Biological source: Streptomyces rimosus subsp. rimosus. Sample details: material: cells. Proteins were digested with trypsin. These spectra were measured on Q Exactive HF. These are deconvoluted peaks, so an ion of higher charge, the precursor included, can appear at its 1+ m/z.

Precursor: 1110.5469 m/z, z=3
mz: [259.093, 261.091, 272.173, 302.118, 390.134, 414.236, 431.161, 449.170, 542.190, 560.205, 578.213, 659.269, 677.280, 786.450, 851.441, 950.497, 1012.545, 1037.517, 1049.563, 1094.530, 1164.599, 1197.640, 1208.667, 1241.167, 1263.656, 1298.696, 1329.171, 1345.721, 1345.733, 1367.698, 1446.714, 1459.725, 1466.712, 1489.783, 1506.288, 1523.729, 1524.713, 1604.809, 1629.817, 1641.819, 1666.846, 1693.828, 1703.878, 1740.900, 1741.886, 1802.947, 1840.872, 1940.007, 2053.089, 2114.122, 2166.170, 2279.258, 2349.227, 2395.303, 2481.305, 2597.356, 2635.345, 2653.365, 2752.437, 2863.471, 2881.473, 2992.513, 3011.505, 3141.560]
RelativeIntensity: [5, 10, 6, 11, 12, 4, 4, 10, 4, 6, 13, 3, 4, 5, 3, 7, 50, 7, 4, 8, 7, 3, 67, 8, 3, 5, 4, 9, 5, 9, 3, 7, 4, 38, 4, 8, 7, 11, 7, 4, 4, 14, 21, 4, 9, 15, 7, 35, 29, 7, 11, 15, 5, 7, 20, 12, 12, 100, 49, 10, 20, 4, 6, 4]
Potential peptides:
#1 STMEEVGDSDLILHVVDGSHPVPEEQLAAVR, 99%
PTMs: none; Precursor error: -1.7 ppm; Matched intensity: 77%; Protein: GTPase HflX (hflX, A0ABY3YWY9); Residues: 346-376; Species: Streptomyces rimosus; Residues whose order the peaks leave open: S1-T2, M3-E4, G7-D8, G18-S19, P21-V22, P23-E24, E25-R31
Fragment annotation: 2653.365 y25 | 1208.667 y11 | 1012.545 y9 | 2752.437 y26 | 1489.783 y14 | 1940.007 y18 | 2053.089 y19 | 1703.878 y16 | 2881.473 y27 | 2481.305 y23 | 2279.258 y21 | 1802.947 y17 | 578.213 b5 | 2635.345 y25-H2O | 390.134 int MEE | 1604.809 y15 | 302.118 b3-H2O | 2166.170 y20 | 449.170 b4 | 2863.471 y27-H2O | 261.091 int ME | 1345.721 y12 | 1241.167 y23^2 | 1840.872 b17 | 560.205 b5-H2O | 786.450 y7 | 259.093 int EE | 431.161 b4-H2O | 677.280 b6 | 3141.560 y29 | 2992.513 y28-H2O | 1197.640 y22^2 | 659.269 b6-H2O